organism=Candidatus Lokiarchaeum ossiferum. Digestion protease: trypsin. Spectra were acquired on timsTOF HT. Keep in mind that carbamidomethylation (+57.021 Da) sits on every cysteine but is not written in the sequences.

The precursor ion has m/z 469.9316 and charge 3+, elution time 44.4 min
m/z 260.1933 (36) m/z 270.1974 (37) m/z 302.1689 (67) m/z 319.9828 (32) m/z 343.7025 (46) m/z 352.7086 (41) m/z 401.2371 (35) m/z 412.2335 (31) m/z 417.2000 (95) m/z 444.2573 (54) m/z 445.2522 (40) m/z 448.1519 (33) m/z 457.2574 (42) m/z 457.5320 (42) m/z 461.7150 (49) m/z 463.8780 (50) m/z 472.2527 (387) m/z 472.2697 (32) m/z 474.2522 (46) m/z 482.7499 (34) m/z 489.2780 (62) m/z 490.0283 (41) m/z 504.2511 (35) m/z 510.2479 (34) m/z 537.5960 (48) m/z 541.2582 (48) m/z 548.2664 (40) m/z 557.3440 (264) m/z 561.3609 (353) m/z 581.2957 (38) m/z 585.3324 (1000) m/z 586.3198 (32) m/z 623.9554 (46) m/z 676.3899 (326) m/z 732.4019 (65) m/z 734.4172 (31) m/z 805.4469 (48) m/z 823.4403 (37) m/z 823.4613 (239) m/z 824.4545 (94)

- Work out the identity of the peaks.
  y2: 260.1933
y5: 561.3609
y6: 676.3899
y7: 823.4613
y7²⁺: 412.2335
b2: 270.1974
b4: 472.2527
b5: 585.3324
b6: 732.4019
y7-H2O: 805.4469
a4: 444.2573
a5: 557.3440
internal DSTI: 417.2000

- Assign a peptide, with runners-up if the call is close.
  1. IRDSIFDSTIIK (0.99)

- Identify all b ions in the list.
  b2, b4, b5 and b6.

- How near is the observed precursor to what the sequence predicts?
  That is an error of -2.8 ppm, since the calculated m/z is 469.9329.

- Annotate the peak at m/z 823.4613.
  m/z 823.4613: y7, the last 7 residues (FDSTIIK), charge 1+.